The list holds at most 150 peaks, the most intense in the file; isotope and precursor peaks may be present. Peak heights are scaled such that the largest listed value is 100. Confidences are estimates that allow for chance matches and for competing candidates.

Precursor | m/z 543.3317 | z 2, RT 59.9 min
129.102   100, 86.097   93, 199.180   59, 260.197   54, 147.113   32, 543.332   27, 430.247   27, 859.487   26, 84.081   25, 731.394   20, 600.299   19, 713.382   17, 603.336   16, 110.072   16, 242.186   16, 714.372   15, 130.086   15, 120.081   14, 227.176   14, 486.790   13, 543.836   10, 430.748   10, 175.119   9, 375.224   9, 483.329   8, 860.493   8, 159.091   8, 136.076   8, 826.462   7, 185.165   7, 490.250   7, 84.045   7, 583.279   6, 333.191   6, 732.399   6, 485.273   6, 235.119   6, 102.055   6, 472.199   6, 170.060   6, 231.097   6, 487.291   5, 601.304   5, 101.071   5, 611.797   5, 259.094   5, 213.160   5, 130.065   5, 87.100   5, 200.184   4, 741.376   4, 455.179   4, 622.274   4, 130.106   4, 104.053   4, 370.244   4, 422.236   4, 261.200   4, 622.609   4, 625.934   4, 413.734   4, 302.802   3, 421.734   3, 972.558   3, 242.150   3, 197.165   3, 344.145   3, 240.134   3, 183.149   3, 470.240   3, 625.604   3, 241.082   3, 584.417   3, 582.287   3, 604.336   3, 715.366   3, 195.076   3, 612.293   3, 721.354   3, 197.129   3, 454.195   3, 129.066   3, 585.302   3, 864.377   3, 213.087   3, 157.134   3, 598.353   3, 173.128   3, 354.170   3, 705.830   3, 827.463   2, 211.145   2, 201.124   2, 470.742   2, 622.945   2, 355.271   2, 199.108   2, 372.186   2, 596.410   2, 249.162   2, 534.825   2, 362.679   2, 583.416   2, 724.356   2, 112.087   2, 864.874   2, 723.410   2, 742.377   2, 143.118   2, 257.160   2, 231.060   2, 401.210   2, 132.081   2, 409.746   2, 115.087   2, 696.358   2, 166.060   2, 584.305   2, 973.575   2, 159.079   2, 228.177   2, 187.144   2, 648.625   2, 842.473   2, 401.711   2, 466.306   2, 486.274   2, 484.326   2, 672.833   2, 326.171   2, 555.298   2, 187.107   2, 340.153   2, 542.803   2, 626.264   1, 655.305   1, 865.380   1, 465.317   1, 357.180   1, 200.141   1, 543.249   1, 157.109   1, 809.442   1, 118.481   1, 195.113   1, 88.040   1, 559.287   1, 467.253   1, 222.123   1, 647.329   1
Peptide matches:
- LLKQLDDLK (confidence 99%)
Modifications: none
Formula: C49H88N12O15
Share of listed intensity explained: 68%
Bonds covered: 8 of 8
Measured neutral mass: 1084.649 Da
Specificity: one end was not made by the enzyme
Residues whose order the peaks leave open: none
Labelled peaks: 84.045 [immonium Q-NH3], 84.081 [immonium K-NH3], 86.097 [immonium L/I], 87.100 [immonium L/I iso1], 88.040 [immonium D], 101.071 [immonium Q], 129.102 [y1-H2O], 130.086 [y1-NH3], 130.106 [y1-H2O iso1], 147.113 [y1], 199.180 [a2], 200.184 [a2 iso1], 227.176 [b2], 228.177 [b2 iso1], 231.060 [internal-DD], 242.150 [internal-QL], 242.186 [y2-H2O], 257.160 [internal-KQ], 260.197 [y2], 261.200 [y2 iso1], 344.145 [internal-LDD], 355.271 [b3], 357.180 [internal-QLD], 370.244 [internal-LKQ], 375.224 [y3], 413.734 [b7++], 421.734 [y7-NH3++], 430.247 [y7++], 430.748 [y7++ iso1], 465.317 [b4-H2O], 466.306 [b4-NH3], 483.329 [b4], 485.273 [internal-KQLD], 486.274 [internal-KQLD iso1], 486.790 [y8++], 487.291 [y8++ iso1], 490.250 [y4], 543.332 [parent++], 543.836 [parent++ iso1], 596.410 [b5], 603.336 [y5], 604.336 [y5 iso1], 713.382 [y6-H2O], 714.372 [y6-NH3], 731.394 [y6], 732.399 [y6 iso1], 809.442 [b7-NH3], 826.462 [b7], 827.463 [b7 iso1], 859.487 [y7], 860.493 [y7 iso1]

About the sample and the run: Sample origin: Mus musculus. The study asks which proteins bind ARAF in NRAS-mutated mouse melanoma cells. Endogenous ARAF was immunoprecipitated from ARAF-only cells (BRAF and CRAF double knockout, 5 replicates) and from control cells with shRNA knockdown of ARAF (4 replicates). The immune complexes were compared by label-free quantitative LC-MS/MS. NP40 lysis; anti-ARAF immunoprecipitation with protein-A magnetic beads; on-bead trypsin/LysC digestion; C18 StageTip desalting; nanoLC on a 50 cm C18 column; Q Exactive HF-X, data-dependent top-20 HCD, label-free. Sample details: strain: NRAS-mutated mouse melanoma cells; material: cultured melanoma cells; medium: HAM F-12 with 10% fetal bovine serum; extract: anti-ARAF immunoprecipitation, on-bead tryptic digest. Proteolysis was carried out with trypsin. The measurements used Q Exactive HF-X as the mass spectrometer and HCD for fragmentation.